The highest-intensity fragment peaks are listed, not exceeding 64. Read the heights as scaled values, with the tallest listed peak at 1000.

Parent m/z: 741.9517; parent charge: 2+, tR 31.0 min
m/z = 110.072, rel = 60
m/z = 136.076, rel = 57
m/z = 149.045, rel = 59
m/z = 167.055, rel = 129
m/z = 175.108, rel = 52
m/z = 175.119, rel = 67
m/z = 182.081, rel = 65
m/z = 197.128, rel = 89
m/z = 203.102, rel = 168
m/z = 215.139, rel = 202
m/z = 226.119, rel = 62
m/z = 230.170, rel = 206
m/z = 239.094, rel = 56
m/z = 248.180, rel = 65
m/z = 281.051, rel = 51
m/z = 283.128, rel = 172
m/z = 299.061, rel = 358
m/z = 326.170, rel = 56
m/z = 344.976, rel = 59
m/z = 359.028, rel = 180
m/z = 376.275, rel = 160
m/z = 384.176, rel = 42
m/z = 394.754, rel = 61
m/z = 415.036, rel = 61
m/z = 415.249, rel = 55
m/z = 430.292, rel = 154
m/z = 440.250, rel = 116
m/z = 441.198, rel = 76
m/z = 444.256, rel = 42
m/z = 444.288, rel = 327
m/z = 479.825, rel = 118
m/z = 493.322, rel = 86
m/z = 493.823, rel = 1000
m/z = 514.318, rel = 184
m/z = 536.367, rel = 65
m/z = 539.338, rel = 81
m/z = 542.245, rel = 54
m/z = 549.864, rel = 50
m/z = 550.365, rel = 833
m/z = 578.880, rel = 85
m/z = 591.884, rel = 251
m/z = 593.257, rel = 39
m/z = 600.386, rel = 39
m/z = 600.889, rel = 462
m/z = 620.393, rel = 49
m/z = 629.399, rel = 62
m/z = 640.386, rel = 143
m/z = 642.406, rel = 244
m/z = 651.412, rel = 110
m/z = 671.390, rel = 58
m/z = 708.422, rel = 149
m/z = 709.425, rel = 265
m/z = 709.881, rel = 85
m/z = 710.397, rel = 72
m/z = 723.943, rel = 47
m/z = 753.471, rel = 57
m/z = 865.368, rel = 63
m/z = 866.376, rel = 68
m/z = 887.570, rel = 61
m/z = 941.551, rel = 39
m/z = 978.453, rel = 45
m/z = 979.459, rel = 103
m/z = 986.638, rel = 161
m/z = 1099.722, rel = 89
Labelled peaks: y(1) 182.08, y(2) 283.13, y(3) 384.18, b(4) 887.57, b(4)²⁺ 444.29, b(5) 986.64, b(5)²⁺ 493.82, b(6) 1099.72, b(6)²⁺ 550.37, b(7)²⁺ 600.89, b(8)²⁺ 651.41, b(7)-H2O²⁺ 591.88, b(8)-H2O²⁺ 642.41, internal TT-CO 175.11, internal IT-H2O 197.13, internal TT 203.10, internal IT 215.14, Y immonium 136.08, tag ion 230.17
Interpretation: [+229.1629]-K[+229.1629]SNVVITTY (0.95)
Modified residues: a TMT 6/10/11-plex tag on the N-terminus and a TMT 6/10/11-plex tag on K1
Precursor mass error: +2.0 ppm
Cleavages seen: 5 of 8
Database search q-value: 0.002
Protein: ATP-dependent helicase (DQK91_13335, A0A6P1ZEV6)
Species: Oceanidesulfovibrio marinus
Neutral mass: 1481.889 Da
Order taken from the database: K1-V4

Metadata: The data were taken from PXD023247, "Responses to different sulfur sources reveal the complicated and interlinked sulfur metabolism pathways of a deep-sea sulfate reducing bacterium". Material from Oceanidesulfovibrio marinus was analysed. Sample details: run type: fraction series; strain: CS1; material: cells. Peptides were generated by digestion with trypsin. Instrument = Q Exactive Plus; fragmentation = HCD.